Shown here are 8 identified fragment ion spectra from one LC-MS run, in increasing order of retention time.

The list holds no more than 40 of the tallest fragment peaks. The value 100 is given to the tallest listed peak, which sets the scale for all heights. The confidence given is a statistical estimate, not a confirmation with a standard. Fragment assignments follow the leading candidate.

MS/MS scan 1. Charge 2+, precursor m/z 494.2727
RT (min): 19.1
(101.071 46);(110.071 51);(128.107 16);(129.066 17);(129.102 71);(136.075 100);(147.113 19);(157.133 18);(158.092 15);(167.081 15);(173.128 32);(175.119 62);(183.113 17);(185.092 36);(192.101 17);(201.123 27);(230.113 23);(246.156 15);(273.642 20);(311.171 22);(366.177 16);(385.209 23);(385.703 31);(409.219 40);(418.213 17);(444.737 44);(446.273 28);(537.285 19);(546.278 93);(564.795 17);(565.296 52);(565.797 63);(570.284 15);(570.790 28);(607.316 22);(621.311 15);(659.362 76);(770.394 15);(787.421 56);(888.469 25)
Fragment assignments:
101.071 → Imm-Q
110.071 → Imm-H
136.075 → Imm-Y
158.092 → y(1)-NH3
173.128 → a(2)
175.119 → y(1)
183.113 → b(2)-H2O
201.123 → b(2)
230.113 → TQ internal
246.156 → y(2)
273.642 → y(4)²⁺
311.171 → b(3)-H2O
385.703 → y(6)-NH3²⁺
409.219 → y(3)
444.737 → y(7)²⁺
546.278 → y(4)
659.362 → y(5)
770.394 → y(6)-NH3
787.421 → y(6)
888.469 → y(7)
Candidate sequences: {"VTQLHYAR": "very strong"}
Calculated monoisotopic mass: 986.5298 Da
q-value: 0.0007

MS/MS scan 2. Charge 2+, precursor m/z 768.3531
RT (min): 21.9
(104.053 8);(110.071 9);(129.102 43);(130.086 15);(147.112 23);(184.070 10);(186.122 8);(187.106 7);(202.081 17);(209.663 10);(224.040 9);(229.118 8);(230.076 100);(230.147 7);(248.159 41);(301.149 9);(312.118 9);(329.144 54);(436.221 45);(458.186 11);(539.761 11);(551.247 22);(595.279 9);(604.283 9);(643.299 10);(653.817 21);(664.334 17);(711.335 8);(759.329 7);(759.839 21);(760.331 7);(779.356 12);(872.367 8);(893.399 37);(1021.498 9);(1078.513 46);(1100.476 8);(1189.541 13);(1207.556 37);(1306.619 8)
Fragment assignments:
104.053 → Imm-M
129.102 → y(1)-H2O
130.086 → y(1)-NH3
147.112 → y(1)
186.122 → GK internal
202.081 → a(2)
229.118 → VE internal
230.076 → b(2)
230.147 → y(2)-H2O
248.159 → y(2)
301.149 → a(3)
312.118 → b(3)-NH3
329.144 → b(3)
436.221 → y(4)
458.186 → b(4)
539.761 → y(10)²⁺
551.247 → y(5)
595.279 → y(11)-H2O²⁺
604.283 → y(11)²⁺
643.299 → b(6)
653.817 → y(12)²⁺
664.334 → y(6)
711.335 → y(13)²⁺
759.839 → precursor-NH3²⁺
779.356 → y(7)
872.367 → b(8)
893.399 → y(8)
1021.498 → y(9)
1078.513 → y(10)
1100.476 → b(10)
1189.541 → y(11)-H2O
1207.556 → y(11)
1306.619 → y(12)
Candidate sequences: {"NDVEGKNDIDGMTK": "very strong"}
Calculated monoisotopic mass: 1534.6933 Da
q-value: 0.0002

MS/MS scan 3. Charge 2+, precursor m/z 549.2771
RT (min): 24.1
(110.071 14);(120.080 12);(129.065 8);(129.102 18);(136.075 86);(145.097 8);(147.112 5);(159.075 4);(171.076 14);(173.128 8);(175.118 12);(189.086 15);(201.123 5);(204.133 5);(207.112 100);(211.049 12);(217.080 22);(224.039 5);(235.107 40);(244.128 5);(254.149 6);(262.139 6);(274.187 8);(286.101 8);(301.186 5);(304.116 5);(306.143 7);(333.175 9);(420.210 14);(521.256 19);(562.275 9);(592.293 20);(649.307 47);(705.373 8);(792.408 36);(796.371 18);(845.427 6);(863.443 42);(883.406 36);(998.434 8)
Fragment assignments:
129.102 → y(1)-H2O
136.075 → Imm-Y
147.112 → y(1)
159.075 → AS internal
171.076 → TS-H2O internal
173.128 → SL-CO internal
189.086 → TS internal
201.123 → SL internal
207.112 → a(2)
235.107 → b(2)
244.128 → y(2)-H2O
262.139 → y(2)
306.143 → b(3)
333.175 → y(3)
420.210 → y(4)
521.256 → y(5)
592.293 → y(6)
705.373 → y(7)
792.408 → y(8)
845.427 → y(9)-H2O
863.443 → y(9)
Candidate sequences: {"AYASLATSADK": "very strong"}
Calculated monoisotopic mass: 1096.5401 Da
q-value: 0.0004

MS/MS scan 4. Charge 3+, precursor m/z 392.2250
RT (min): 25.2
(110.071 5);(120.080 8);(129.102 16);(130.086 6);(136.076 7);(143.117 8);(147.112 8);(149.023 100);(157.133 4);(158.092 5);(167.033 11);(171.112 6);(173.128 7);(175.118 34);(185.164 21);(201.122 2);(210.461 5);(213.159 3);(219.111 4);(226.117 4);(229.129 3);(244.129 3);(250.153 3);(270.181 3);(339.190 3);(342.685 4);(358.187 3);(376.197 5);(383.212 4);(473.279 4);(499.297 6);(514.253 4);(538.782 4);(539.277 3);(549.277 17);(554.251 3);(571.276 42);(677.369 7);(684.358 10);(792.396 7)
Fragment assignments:
136.076 → Imm-Y
143.117 → a(2)
158.092 → y(1)-NH3
171.112 → b(2)
175.118 → y(1)
270.181 → GLV internal
339.190 → y(5)²⁺
549.277 → y(4)
677.369 → y(5)
792.396 → y(6)
Candidate sequences: {"IGLVDKPNYR": "very strong"}
Calculated monoisotopic mass: 1173.6506 Da
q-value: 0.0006

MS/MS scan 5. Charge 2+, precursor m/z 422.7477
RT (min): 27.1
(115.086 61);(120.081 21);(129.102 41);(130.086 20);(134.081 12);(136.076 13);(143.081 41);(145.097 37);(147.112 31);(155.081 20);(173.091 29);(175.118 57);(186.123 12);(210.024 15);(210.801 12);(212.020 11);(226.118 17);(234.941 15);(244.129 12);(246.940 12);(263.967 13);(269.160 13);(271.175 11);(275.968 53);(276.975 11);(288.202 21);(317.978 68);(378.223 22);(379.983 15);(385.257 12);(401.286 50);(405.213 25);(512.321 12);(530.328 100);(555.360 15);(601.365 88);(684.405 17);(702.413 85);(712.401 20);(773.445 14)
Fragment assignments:
115.086 → a(2)
143.081 → b(2)
145.097 → AT-CO internal
155.081 → AT-H2O internal
173.091 → AT internal
175.118 → y(1)
226.118 → b(3)-H2O
244.129 → b(3)
271.175 → y(2)-NH3
288.202 → y(2)
378.223 → y(7)-H2O²⁺
401.286 → y(3)
512.321 → y(4)-H2O
530.328 → y(4)
601.365 → y(5)
684.405 → y(6)-H2O
702.413 → y(6)
773.445 → y(7)
Candidate sequences: {"AATAELLR": "very strong"}
Calculated monoisotopic mass: 843.4814 Da
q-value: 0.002

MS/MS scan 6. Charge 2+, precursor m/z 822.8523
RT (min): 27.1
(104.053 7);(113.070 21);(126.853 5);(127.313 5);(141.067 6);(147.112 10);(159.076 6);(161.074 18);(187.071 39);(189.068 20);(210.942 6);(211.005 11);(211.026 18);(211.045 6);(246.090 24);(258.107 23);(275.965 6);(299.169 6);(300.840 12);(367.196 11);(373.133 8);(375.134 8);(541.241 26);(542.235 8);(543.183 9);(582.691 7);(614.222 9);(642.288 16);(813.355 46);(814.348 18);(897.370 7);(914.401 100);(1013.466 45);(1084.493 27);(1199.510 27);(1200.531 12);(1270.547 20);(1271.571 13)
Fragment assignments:
104.053 → Imm-M
141.067 → TG-H2O internal
147.112 → y(1)
159.076 → TG internal
161.074 → a(2)
187.071 → GE internal
189.068 → b(2)
246.090 → b(3)
258.107 → GEA internal
367.196 → y(3)
373.133 → GEAD internal
375.134 → b(4)
541.241 → y(4)
543.183 → b(6)-H2O
614.222 → b(7)-H2O
642.288 → y(5)
813.355 → y(7)
897.370 → y(8)-NH3
914.401 → y(8)
1013.466 → y(9)
1084.493 → y(10)
Candidate sequences: {"GMGEADAVTGNTC[+71.0371]GYK": "strong"}

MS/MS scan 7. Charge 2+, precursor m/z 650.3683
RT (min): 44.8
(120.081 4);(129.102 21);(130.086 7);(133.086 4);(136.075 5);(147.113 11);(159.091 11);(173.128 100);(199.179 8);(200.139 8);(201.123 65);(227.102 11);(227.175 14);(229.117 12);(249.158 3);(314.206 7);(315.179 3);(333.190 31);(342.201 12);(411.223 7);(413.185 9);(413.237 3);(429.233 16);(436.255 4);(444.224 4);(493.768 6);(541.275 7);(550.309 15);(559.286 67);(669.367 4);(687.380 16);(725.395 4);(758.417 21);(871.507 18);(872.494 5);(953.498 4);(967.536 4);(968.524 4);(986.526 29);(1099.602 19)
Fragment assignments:
129.102 → y(1)-H2O
130.086 → y(1)-NH3
147.113 → y(1)
159.091 → Imm-W
173.128 → a(2)
199.179 → LL-CO internal
200.139 → AK internal
201.123 → b(2)
227.102 → PE internal
227.175 → LL internal
229.117 → LD internal
314.206 → b(3)
315.179 → y(2)-H2O
333.190 → y(2)
342.201 → LLD internal
411.223 → b(4)-H2O
413.237 → LDLA internal
429.233 → b(4)
436.255 → y(7)²⁺
444.224 → y(3)-H2O
493.768 → y(8)²⁺
541.275 → y(4)-H2O
550.309 → y(9)²⁺
559.286 → y(4)
669.367 → y(5)-H2O
687.380 → y(5)
758.417 → y(6)
871.507 → y(7)
967.536 → b(9)
968.524 → y(8)-H2O
986.526 → y(8)
1099.602 → y(9)
Candidate sequences: {"SLLDLAKPEWK": "very strong"}
Calculated monoisotopic mass: 1298.7234 Da
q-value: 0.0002

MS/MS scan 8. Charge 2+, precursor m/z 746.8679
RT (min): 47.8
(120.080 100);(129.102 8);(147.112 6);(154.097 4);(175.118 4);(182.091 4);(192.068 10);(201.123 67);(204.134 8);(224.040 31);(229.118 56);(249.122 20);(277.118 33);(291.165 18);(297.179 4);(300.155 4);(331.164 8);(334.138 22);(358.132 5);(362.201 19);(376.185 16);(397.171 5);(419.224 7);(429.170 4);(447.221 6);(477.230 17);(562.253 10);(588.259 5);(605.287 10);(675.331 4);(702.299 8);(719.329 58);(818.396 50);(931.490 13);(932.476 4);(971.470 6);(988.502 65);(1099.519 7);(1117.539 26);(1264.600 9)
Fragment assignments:
120.080 → Imm-F
129.102 → y(1)-H2O
147.112 → y(1)
201.123 → a(2)
204.134 → y(2)
229.118 → b(2)
249.122 → FE-CO internal
277.118 → FE internal
291.165 → y(3)
300.155 → EGL internal
334.138 → FEG internal
358.132 → NQD internal
362.201 → y(4)
376.185 → b(3)
429.170 → NQDA internal
447.221 → LFEG internal
477.230 → y(5)
562.253 → b(5)
588.259 → y(6)-NH3
605.287 → y(6)
675.331 → b(6)
702.299 → y(7)-NH3
719.329 → y(7)
818.396 → y(8)
931.490 → y(9)
971.470 → y(10)-NH3
988.502 → y(10)
1117.539 → y(11)
1264.600 → y(12)
Candidate sequences: {"DLFEGLVNQDASGK": "very strong"}
Calculated monoisotopic mass: 1491.7205 Da
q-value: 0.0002

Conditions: The proteins underwent trypsin digestion. Spectra from Q Exactive HF.